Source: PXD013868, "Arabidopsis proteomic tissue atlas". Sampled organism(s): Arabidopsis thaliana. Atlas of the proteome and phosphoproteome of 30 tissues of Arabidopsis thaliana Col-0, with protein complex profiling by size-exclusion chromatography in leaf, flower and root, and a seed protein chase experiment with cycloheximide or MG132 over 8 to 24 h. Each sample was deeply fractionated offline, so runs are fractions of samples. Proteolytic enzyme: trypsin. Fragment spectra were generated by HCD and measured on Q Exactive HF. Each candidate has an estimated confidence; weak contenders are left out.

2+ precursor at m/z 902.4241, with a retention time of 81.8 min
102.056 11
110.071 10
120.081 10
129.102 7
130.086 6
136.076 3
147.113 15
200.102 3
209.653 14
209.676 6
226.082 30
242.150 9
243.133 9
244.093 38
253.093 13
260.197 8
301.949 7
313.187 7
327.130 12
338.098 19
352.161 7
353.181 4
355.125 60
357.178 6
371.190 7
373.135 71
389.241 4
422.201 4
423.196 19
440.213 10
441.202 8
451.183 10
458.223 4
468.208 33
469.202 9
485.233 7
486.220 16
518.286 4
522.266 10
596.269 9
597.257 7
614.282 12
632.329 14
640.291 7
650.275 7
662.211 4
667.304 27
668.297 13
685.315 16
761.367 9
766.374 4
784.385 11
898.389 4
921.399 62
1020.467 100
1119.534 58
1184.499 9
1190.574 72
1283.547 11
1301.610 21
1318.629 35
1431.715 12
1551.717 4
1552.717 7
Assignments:
147.113	y(1)
260.197	y(2)
389.241	y(3)
518.286	y(4)
632.329	y(5)
761.367	y(6)
921.399	y(7)
1020.467	y(8)
1119.534	y(9)
1190.574	y(10)
1318.629	y(11)
1431.715	y(12)
244.093	b(2)
373.135	b(3)
486.220	b(4)
614.282	b(5)
685.315	b(6)
784.385	b(7)
129.102	y(1)-H2O
130.086	y(1)-NH3
1301.610	y(11)-NH3
226.082	b(2)-H2O
355.125	b(3)-H2O
468.208	b(4)-H2O
596.269	b(5)-H2O
597.257	b(5)-NH3
667.304	b(6)-H2O
766.374	b(7)-H2O
102.056	a(1)
458.223	a(4)
200.102	QA internal
242.150	LQ internal
243.133	EL internal
313.187	LQA internal
353.181	ELQ-H2O internal
357.178	NEL internal
371.190	ELQ internal
485.233	NELQ internal
Sequence: ENELQAVVC[Carbamidomethyl]ENEELK [99%]
Modifications: carbamidomethylation on C9; Formula: C74H122N20O30S; Calculated mass: 1802.8356 Da; Precursor mass error: -1.1 ppm; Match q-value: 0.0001; Neutral mass: 1802.834 Da; Order not shown by the fragments: E1-N2